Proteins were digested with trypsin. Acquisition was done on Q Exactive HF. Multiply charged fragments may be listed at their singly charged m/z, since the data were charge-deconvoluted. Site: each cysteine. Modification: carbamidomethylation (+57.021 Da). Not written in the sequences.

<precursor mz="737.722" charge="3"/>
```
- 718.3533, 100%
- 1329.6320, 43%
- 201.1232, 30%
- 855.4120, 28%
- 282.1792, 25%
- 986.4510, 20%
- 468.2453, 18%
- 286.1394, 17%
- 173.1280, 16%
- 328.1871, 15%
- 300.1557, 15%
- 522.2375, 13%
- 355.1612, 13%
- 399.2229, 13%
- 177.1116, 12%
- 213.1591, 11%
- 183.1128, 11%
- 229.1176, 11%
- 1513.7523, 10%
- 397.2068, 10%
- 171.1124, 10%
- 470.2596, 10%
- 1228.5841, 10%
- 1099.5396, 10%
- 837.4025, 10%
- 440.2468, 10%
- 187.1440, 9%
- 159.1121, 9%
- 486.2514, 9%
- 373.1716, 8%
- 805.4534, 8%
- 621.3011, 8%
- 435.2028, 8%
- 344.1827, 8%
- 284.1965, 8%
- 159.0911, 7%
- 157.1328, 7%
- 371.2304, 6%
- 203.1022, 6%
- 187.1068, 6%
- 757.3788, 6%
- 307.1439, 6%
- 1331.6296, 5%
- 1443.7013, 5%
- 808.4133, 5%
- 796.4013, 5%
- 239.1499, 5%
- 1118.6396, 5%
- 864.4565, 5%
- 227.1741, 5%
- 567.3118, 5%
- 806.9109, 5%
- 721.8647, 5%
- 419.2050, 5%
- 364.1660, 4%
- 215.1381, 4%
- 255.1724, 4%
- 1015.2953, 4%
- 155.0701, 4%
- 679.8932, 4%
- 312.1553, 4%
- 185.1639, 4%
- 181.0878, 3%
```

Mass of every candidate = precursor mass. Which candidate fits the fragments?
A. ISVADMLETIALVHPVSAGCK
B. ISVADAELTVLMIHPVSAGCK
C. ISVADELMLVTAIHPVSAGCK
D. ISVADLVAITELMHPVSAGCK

D, which is ISVADLVAITELMHPVSAGCK.

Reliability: near certain
Fragment assignments:
| m/z | ion |
|---|---|
| 159.1121 | internal SV-CO |
| 171.1124 | internal VA |
| 173.1280 | a2 |
| 183.1128 | b2-H2O |
| 185.1639 | internal LV-CO |
| 187.1068 | internal SV |
| 187.1440 | internal IT-CO |
| 201.1232 | b2 |
| 213.1591 | internal LV |
| 215.1381 | internal IT |
| 229.1176 | internal DL |
| 282.1792 | b3-H2O |
| 284.1965 | internal LVA |
| 286.1394 | internal VAD |
| 300.1557 | internal ADL |
| 307.1439 | y2 |
| 328.1871 | internal DLV |
| 344.1827 | internal ITE |
| 364.1660 | y3 |
| 371.2304 | b4 |
| 373.1716 | internal SVAD |
| 399.2229 | internal VADL |
| 419.2050 | y8-H2O(2+) |
| 435.2028 | y4 |
| 468.2453 | b5-H2O |
| 486.2514 | b5 |
| 522.2375 | y5 |
| 621.3011 | y6 |
| 718.3533 | y7 |
| 721.8647 | y13(2+) |
| 757.3788 | y14(2+) |
| 806.9109 | y15(2+) |
| 837.4025 | y8-H2O |
| 855.4120 | y8 |
| 986.4510 | y9 |
| 1099.5396 | y10 |
| 1228.5841 | y11 |
| 1329.6320 | y12 |
| 1513.7523 | y14 |